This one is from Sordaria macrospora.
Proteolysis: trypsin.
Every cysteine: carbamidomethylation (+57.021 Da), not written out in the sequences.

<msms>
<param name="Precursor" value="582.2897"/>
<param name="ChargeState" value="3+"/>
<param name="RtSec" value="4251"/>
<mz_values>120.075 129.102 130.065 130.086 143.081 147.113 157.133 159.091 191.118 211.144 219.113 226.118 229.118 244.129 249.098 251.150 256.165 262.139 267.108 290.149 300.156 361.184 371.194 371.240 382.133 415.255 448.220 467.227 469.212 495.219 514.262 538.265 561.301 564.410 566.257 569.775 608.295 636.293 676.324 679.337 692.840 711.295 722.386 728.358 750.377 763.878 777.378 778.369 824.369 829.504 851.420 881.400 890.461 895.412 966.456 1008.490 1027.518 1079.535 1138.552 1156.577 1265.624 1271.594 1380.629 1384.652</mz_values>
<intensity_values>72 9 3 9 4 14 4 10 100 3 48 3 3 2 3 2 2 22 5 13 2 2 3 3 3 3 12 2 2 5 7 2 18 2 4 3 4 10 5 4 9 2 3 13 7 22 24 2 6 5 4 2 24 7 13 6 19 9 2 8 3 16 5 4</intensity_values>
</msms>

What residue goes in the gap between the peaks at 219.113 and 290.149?
For a gap of 71.036, the match is alanine (A), with residue mass 71.037.

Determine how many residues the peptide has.
Length: 15 residues.

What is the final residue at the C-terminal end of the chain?
The residue is lysine (K).

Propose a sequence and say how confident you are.
AFAALDEHLTDLWDK [99%]

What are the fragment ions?
191.118 is a2, 219.113 is b2, 777.378 is y6, 890.461 is y7, 262.139 is y2, 763.878 is y13 2+, 1027.518 is y8, 561.301 is y4, 1271.594 is y10, 147.113 is y1, 290.149 is b3, 728.358 is y12 2+, 448.220 is y3, 159.091 is imm W, 636.293 is y10 2+, 129.102 is y1-H2O, 692.840 is y11 2+, 130.086 is y1-NH3, 514.262 is y8 2+, 676.324 is y5, 495.219 is internal LDEH, 267.108 is internal EH, 143.081 is internal AA, 569.775 is y9-H2O 2+, 382.133 is internal DEH, 229.118 is internal LD, 249.098 is internal EH-H2O, 371.194 is internal AALD, 244.129 is y2-H2O, 467.227 is internal HLTD, 1138.552 is y9-H2O, 256.165 is internal AAL, 251.150 is internal HL, 300.156 is internal ALD, 361.184 is b4

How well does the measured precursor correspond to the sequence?
theoretical_mz=582.2895; error=+0.3 ppm.